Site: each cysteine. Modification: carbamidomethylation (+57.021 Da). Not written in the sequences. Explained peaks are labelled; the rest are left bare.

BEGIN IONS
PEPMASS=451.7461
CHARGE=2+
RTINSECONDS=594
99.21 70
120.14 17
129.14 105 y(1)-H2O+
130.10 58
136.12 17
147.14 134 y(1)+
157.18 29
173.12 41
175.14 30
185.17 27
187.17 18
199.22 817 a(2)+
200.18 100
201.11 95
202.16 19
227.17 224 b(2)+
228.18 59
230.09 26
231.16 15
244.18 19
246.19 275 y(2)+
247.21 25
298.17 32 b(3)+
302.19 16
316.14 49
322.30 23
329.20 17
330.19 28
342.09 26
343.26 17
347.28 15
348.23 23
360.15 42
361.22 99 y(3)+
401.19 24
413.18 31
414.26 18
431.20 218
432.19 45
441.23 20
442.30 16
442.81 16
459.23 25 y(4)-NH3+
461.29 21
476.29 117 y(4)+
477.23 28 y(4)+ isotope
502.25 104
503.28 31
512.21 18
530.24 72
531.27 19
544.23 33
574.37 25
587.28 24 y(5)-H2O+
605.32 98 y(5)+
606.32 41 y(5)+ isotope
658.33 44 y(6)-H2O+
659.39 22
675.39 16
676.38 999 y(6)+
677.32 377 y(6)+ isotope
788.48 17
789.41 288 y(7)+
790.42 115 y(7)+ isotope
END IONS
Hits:
* LLAEDDVK	secure, 99%
Elemental formula: C39H67N9O15
Explained intensity: 69%
Cleavages seen: 7 of 7
From protein: Roadblock/LAMTOR2 domain-containing protein (Nmar_0589, A9A356)
Position in protein: 43-50
Organism: Nitrosopumilus maritimus
Residues whose order the peaks leave open: none

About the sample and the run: Origin (species): Nitrosopumilus maritimus SCM1. Sample details: strain: SCM1; material: whole cells; medium: trace metal clean medium with 1 mM ammonia. enzyme=trypsin. MS instrument: Orbitrap Fusion. Low-resolution MS/MS; allow 0.5 m/z on fragment masses.